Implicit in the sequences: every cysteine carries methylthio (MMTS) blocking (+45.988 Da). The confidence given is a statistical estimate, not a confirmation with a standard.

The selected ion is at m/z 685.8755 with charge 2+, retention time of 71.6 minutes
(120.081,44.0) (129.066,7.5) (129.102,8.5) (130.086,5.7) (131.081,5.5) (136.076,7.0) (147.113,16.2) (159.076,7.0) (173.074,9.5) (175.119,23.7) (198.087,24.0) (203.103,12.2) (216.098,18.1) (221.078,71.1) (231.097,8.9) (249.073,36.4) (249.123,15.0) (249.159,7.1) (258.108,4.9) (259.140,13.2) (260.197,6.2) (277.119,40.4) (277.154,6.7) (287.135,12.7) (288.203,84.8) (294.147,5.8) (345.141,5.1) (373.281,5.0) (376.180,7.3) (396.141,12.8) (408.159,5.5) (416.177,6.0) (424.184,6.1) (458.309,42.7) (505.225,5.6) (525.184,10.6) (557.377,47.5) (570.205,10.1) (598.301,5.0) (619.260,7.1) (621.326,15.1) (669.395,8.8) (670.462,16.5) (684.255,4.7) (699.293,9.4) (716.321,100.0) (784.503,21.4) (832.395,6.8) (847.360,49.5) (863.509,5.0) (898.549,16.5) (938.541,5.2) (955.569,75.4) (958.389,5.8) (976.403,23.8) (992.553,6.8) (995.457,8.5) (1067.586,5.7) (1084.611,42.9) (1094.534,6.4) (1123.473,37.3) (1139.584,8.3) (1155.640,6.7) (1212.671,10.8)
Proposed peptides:
  ASGAEGNNIVGLLR, probability 99%
Modifications: none
Calculated mass: 1369.7314 Da
Bonds covered: 11 of 13
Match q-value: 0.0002
Source protein: Hexokinase-4 (Gck, P17712)
Location: 173-186
Stretches of unproven order: A1-S2, G11-L12
Ion assignments:
(120.081,44.0)[none] (129.066,7.5)[int GA] (129.102,8.5)[none] (130.086,5.7)[none] (131.081,5.5)[a2] (136.076,7.0)[none] (147.113,16.2)[none] (159.076,7.0)[b2] (173.074,9.5)[none] (175.119,23.7)[y1] (198.087,24.0)[b3-H2O] (203.103,12.2)[none] (216.098,18.1)[b3] (221.078,71.1)[none] (231.097,8.9)[none] (249.073,36.4)[none] (249.123,15.0)[none] (249.159,7.1)[none] (258.108,4.9)[int GAE] (259.140,13.2)[a4] (260.197,6.2)[none] (277.119,40.4)[none] (277.154,6.7)[none] (287.135,12.7)[b4] (288.203,84.8)[y2] (294.147,5.8)[none] (345.141,5.1)[int SGAE] (373.281,5.0)[none] (376.180,7.3)[none] (396.141,12.8)[none] (408.159,5.5)[none] (416.177,6.0)[b5] (424.184,6.1)[none] (458.309,42.7)[y4] (505.225,5.6)[none] (525.184,10.6)[none] (557.377,47.5)[y5] (570.205,10.1)[none] (598.301,5.0)[none] (619.260,7.1)[none] (621.326,15.1)[none] (669.395,8.8)[none] (670.462,16.5)[y6] (684.255,4.7)[b8-NH3] (699.293,9.4)[none] (716.321,100.0)[none] (784.503,21.4)[y7] (832.395,6.8)[none] (847.360,49.5)[none] (863.509,5.0)[none] (898.549,16.5)[y8] (938.541,5.2)[y9-NH3] (955.569,75.4)[y9] (958.389,5.8)[none] (976.403,23.8)[none] (992.553,6.8)[none] (995.457,8.5)[none] (1067.586,5.7)[y10-NH3] (1084.611,42.9)[y10] (1094.534,6.4)[none] (1123.473,37.3)[none] (1139.584,8.3)[none] (1155.640,6.7)[y11] (1212.671,10.8)[y12]
Probably co-isolated: CVFEMPNENDK (2+), giving y1 147.113, b2 249.073, y3 376.180, b3 396.141, y4 505.225, b4 525.184, y6 716.321, y7 847.360, y8 976.403, y9 1123.473

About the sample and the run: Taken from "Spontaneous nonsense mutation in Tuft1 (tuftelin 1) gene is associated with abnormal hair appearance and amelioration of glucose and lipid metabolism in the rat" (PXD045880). Source species: Rattus norvegicus. The sample: strain: BXH6 recombinant inbred; material: liver; genotype: wild type. For digestion, trypsin was used. Acquisition details: instrument Orbitrap Exploris 480, fragmentation HCD.